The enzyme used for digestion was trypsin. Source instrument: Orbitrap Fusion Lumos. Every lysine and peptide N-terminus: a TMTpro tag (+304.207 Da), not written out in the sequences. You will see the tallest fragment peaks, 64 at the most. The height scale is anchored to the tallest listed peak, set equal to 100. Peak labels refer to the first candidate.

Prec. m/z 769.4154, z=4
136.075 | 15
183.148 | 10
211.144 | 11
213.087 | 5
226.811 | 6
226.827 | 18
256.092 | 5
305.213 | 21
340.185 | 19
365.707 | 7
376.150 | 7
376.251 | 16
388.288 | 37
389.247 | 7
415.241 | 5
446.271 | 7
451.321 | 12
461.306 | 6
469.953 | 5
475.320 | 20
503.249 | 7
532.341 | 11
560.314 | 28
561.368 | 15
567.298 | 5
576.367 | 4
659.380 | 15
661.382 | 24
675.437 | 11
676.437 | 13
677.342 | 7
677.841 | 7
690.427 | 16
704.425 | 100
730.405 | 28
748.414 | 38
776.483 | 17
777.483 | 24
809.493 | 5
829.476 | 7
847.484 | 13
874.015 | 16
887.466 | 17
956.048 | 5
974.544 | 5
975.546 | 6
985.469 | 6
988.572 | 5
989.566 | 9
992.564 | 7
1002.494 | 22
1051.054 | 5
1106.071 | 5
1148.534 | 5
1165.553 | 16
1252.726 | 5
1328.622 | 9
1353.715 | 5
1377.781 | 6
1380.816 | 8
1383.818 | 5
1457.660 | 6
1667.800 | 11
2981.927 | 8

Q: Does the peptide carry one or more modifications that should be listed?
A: The answer is no.

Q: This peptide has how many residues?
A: Its length is 22 residues.

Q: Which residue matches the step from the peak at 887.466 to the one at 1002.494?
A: A residue mass of 115.027, that of aspartate (D), matches the observed gap of 115.028.

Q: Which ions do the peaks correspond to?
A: 389.247 [y3 +TLR] | 446.271 [y4 +G] | 560.314 [y5 +N] | 659.380 [y6 +V] | 887.466 [y8 +NN] | 1002.494 [y9 +D] | 1165.553 [y10 +Y] | 1328.622 [y11 +Y] | 1457.660 [y12 +E] | 1667.800 [y14 +PL] | 376.251 [b1 +A] | 475.320 [b2 +V] | 532.341 [b3 +G] | 661.382 [b4 +E] | 748.414 [b5 +S] | 847.484 [b6 +V] | 975.546 [b7 +Q] | 704.425 [b8++ +K] | 809.493 [b10++ +PL] | 874.015 [b11++ +E] | 985.469 [y9-NH3] | 1148.534 [y10-NH3] | 1106.071 [y16-NH3++] | 730.405 [b5-H2O] | 829.476 [b6-H2O] | 183.148 [int PL-CO] | 211.144 [int PL] | 340.185 [int PLE] | 503.249 [int PLEY] | 561.368 [int QK] | 136.075 [imm(Y)] | 305.213 [tag ion]

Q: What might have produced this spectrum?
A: AVGESVQKPLEYYDNNVNGTLR
Match probability: 99%

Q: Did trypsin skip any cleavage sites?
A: The peptide contains none.